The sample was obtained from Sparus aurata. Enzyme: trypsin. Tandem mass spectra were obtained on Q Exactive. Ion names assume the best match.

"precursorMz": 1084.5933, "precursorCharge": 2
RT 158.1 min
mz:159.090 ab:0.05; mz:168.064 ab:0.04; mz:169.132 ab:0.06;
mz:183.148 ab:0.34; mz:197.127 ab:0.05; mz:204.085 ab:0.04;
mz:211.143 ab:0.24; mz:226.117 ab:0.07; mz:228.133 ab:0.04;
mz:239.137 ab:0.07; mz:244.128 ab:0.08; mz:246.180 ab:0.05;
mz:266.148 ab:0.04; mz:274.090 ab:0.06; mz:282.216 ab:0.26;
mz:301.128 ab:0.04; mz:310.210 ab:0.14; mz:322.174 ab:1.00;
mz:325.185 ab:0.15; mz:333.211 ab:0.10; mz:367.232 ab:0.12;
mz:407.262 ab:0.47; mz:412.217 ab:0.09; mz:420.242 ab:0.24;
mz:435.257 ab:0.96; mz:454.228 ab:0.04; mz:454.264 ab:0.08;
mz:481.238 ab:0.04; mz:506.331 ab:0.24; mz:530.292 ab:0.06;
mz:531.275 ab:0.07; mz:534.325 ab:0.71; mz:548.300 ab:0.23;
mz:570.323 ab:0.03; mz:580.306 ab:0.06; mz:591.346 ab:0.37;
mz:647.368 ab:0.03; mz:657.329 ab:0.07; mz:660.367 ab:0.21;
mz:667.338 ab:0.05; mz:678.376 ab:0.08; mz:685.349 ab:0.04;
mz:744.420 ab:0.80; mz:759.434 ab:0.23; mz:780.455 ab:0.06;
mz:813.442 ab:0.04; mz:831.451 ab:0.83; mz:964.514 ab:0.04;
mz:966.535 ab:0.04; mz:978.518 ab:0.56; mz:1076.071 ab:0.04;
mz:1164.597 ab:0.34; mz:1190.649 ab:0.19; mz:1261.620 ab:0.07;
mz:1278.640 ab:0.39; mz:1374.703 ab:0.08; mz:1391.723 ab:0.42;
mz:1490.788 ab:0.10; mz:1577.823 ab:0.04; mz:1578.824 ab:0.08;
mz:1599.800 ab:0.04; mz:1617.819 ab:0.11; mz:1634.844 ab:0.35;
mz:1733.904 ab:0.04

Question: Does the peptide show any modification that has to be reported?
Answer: Yes, specifically cyclisation to pyroglutamate on the N-terminus.

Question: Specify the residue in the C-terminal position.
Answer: K (lysine).

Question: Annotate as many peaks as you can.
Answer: 246.180 is y2 +VK, 333.211 is y3 +S, 420.242 is y4 +S, 548.300 is y5 +Q, 647.368 is y6 +V, 744.420 is y7 +P, 831.451 is y8 +S, 978.518 is y9 +F, 1164.597 is y10 +W, 1278.640 is y11 +N, 1391.723 is y12 +L, 1490.788 is y13 +V, 1577.823 is y14 +S, 1634.844 is y15 +G, 1733.904 is y16 +V, 322.174 is b3 +(pyro)-QLP, 435.257 is b4 +L, 534.325 is b5 +V, 591.346 is b6 +G, 678.376 is b7 +S, 1190.649 is b11, 530.292 is y5-H2O, 531.275 is y5-NH3, 813.442 is y8-H2O, 1261.620 is y11-NH3, 1374.703 is y12-NH3, 1617.819 is y15-NH3, 660.367 is b7-H2O, 759.434 is b8-H2O, 197.127 is a2, 407.262 is a4, 506.331 is a5, 1076.071 is parent-NH3²⁺, 183.148 is int. LP-CO, 211.143 is int. LP, 226.117 is int. VGS-H2O, 228.133 is int. LN, 244.128 is int. VGS, 301.128 is int. NW, 310.210 is int. PLV, 325.185 is int. PVQ, 367.232 is int. PLVG, 412.217 is int. SPVQ, 454.264 is int. PLVGS, 159.090 is imm(W), 1578.824 is y14+i

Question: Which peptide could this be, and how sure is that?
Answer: (pyro)-QLPLVGSVLNWFSPVQSSVK, almost certain

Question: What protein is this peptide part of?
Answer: Pyridoxal-dependent decarboxylase domain-containing protein 1 (PDXDC1, A0A671V460), residues 630 to 649.